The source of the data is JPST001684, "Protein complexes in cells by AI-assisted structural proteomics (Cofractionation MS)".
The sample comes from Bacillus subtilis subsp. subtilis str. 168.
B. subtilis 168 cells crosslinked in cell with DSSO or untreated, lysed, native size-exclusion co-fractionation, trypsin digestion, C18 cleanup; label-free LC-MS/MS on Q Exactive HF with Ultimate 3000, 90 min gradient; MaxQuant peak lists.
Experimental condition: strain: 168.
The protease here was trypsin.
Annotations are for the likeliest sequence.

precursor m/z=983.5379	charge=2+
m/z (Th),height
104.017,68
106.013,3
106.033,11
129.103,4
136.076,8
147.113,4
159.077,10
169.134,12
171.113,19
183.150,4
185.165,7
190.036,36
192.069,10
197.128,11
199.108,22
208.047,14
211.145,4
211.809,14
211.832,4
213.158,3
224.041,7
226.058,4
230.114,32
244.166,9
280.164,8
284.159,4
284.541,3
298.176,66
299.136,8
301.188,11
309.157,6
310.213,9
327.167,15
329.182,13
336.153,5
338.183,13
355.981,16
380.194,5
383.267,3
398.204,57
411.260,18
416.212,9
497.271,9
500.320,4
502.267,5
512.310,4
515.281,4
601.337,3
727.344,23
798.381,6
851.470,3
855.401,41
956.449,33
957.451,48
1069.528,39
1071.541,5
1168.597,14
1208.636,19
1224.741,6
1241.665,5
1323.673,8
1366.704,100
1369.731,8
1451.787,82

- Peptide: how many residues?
  It has 18 residues.

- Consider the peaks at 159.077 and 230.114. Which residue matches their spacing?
  Measured gap 71.037 versus residue mass 71.037: a match to alanine (A).

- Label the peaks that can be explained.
  147.113 (y(1) +K), 244.166 (y(2) +P), 500.320 (y(4) +KQ), 851.470 (y(7) +STY), 1241.665 (y(10) +YQV), 1451.787 (y(12) +PI), 159.077 (b(2) +TG), 230.114 (b(3) +A), 329.182 (b(4) +V), 416.212 (b(5) +S), 515.281 (b(6) +V), 129.103 (y(1)-18), 398.204 (b(5)-18), 497.271 (b(6)-18), 301.188 (a(4)), 284.159 (internal-SVP), 310.213 (internal-VPI), 502.267 (internal-PIYQ), 601.337 (internal-PIYQV), 136.076 (Imm-Y)

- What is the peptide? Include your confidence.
  1) TGAVSVPIYQVSTYKQPK - very high, 99%

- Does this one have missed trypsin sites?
  Total missed: 1 (after K15).